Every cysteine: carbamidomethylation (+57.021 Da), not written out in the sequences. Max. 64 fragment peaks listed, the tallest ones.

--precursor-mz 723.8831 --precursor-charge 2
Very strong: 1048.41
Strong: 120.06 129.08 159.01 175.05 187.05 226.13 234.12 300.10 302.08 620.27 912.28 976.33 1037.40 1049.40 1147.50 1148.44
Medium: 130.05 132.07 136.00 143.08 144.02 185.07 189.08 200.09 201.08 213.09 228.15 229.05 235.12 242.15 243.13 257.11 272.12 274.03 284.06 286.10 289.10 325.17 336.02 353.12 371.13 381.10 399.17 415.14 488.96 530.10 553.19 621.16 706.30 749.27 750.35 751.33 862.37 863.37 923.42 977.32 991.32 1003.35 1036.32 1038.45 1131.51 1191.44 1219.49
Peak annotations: 175.05 is y1, 620.27 is y5, 749.27 is y6, 862.37 is y7, 991.32 is y8, 1048.41 is y9, 1147.50 is y10, 187.05 is b2, 300.10 is b3, 399.17 is b4, 286.10 is y2-NH3, 381.10 is b4-H2O, 159.01 is a2, 272.12 is a3, 371.13 is a4, 120.06 is immonium F, 621.16 is y5 13C, 863.37 is y7 13C, 1049.40 is y9 13C, 1148.44 is y10 13C
ID: DAIVGELEGFLQR
Certainty: 0.99
Other possibilities: none
Mods: none | Molecular formula: C64H103N17O21 | Error: +0.1 ppm | Intensity explained: 40% | Backbone bonds with an ion: 8 of 12 | Protein: C2 domain-containing protein (A0A913YG55) | Organism: Exaiptasia diaphana

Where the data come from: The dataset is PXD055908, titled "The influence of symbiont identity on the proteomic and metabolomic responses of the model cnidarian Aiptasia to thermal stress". Sample species: Exaiptasia diaphana. The study asks how the identity of the dinoflagellate symbiont (native Breviolum minutum versus non-native Symbiodinium microadriaticum or Durusdinium trenchii) shapes the host proteome and metabolome response of the anemone Aiptasia to heat stress. Inoculated anemones were kept at control temperature or ramped to 32 °C, with 5 replicate jars per symbiont and temperature, and the host fraction was analysed. Experimental condition: material: host tissue fraction (symbionts removed). Proteins were digested with trypsin. Run on Orbitrap Fusion Lumos, fragmented with HCD. Fragment m/z values are accurate only to about 0.5.